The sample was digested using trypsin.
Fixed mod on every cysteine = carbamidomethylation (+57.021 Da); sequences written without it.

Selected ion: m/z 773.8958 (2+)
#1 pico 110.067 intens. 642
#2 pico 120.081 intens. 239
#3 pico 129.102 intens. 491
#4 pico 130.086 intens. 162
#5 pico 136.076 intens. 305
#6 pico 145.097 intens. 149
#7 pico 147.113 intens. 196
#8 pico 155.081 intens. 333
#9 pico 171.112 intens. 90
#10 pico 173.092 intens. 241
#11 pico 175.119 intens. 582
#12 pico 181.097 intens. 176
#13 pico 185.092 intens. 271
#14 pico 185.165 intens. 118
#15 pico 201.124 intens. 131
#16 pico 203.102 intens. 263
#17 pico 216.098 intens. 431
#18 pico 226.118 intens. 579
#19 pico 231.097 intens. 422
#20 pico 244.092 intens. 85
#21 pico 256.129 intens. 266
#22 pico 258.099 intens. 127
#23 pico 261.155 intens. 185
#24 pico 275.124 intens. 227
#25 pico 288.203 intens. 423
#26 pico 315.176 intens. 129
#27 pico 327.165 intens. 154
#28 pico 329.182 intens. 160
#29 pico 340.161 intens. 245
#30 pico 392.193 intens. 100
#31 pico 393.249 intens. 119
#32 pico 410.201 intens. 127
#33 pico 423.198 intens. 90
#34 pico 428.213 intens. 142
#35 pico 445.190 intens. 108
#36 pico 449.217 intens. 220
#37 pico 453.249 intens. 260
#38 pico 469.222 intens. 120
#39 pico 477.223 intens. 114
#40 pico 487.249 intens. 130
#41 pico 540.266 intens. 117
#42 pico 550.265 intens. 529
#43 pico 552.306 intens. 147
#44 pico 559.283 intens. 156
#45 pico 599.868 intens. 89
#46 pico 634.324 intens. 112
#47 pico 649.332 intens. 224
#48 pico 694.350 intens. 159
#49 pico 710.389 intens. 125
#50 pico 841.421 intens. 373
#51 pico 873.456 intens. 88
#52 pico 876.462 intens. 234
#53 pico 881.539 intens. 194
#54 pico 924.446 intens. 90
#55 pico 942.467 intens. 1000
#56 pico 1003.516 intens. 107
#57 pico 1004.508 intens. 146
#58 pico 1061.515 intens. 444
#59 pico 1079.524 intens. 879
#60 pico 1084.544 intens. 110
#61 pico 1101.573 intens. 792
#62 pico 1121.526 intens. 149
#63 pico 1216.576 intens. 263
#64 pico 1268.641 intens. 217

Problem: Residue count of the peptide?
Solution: Its length is 15 residues.

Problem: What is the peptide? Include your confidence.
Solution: ATATTPQNLVTGMNK
How sure: very strong, 99%

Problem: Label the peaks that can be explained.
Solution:
m/z 147.113: y1
m/z 261.155: y2
m/z 392.193: y3
m/z 449.217: y4
m/z 550.265: y5
m/z 649.332: y6
m/z 876.462: y8
m/z 1101.573: y10
m/z 173.092: b2
m/z 129.102: y1-H2O
m/z 130.086: y1-NH3
m/z 1084.544: y10-NH3
m/z 155.081: b2-H2O
m/z 226.118: b3-H2O
m/z 327.165: b4-H2O
m/z 428.213: b5-H2O
m/z 145.097: a2
m/z 340.161: internal PQN

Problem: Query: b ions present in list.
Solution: b2.